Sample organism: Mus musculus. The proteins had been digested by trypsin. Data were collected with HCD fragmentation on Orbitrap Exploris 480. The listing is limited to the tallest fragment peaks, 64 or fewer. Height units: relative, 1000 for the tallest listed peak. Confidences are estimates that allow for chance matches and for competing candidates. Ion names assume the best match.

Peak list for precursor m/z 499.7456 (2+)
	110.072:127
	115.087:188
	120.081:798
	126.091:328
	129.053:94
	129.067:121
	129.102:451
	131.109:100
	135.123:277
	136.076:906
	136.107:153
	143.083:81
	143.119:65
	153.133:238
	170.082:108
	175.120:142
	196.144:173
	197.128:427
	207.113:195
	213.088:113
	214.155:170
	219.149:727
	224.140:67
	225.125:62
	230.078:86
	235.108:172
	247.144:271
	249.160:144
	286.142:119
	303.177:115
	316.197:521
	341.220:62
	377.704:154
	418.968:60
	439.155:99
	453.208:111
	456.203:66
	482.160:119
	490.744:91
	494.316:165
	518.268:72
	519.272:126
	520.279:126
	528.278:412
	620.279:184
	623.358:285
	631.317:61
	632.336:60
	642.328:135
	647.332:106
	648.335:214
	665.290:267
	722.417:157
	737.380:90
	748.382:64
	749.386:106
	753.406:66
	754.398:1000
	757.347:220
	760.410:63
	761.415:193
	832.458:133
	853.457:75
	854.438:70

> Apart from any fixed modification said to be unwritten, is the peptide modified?
Yes: a heavy SILAC label on K8.

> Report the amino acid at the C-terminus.
Lysine (K)

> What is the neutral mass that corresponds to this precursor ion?
It comes to 997.477 Da, via (m/z − 1.00728) × 2.

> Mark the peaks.
153.133 -> y1 | 316.197 -> y2 | 528.278 -> y4 | 757.347 -> y6 | 135.123 -> y1-18 | 136.107 -> y1-17 | 224.140 -> b2-18 | 225.125 -> b2-17 | 453.208 -> b4-18 | 665.290 -> b6-18 | 214.155 -> a2 | 490.744 -> parent-18^2 | 136.076 -> imm Y

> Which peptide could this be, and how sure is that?
* QIDNPDYK(+6.02) | 0.90

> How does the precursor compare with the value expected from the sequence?
The theoretical m/z is 499.7479, which gives an error of -4.6 ppm.

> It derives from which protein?
Calreticulin (Calr, P14211), residues 279 to 286.

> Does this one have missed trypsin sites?
No missed sites.

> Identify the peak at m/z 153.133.
You are looking at y1 at m/z 153.133, which corresponds to the last residue (K), charge 1+.